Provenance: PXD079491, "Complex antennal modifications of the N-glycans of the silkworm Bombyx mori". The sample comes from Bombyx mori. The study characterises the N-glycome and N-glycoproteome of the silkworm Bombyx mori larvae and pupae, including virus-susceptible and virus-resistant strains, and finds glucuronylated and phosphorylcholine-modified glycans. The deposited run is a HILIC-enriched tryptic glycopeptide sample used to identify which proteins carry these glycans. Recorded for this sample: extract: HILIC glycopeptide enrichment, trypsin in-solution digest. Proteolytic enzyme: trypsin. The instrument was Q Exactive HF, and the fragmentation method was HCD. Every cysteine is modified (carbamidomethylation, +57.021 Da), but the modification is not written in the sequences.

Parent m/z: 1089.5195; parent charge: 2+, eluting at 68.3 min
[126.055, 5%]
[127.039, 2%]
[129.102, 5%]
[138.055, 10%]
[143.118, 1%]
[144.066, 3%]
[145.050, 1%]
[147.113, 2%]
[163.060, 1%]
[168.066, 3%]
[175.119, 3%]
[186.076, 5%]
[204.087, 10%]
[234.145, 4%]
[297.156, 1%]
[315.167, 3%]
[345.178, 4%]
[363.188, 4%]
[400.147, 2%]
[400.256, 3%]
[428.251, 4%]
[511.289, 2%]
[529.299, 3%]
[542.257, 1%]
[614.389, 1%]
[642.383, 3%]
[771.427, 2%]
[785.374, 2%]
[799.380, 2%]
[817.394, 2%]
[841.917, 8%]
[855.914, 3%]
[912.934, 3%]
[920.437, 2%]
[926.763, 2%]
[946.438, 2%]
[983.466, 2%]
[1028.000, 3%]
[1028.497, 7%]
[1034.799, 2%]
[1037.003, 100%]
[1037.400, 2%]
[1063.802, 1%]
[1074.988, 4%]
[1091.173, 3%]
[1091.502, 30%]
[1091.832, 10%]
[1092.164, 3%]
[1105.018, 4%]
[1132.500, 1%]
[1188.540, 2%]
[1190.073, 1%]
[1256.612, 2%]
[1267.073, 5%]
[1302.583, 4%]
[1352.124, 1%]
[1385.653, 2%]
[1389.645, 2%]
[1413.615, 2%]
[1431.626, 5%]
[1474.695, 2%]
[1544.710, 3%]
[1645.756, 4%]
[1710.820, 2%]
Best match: DKDSTTSEPLVHN(+0.98)SHDGPLK, probability 30%; alternatively TLM(+15.99)AMCRDAAGGMRYLESK via the M+1 peak, probability 10%; alternatively DKDSTTSEPLVHNSHDGPLK via the M+1 peak, probability 10%; alternatively something unlisted, probability 50%
Marked peaks, assuming the first:
y1 147.113
y5 529.299
y1-H2O 129.102
y5-H2O 511.289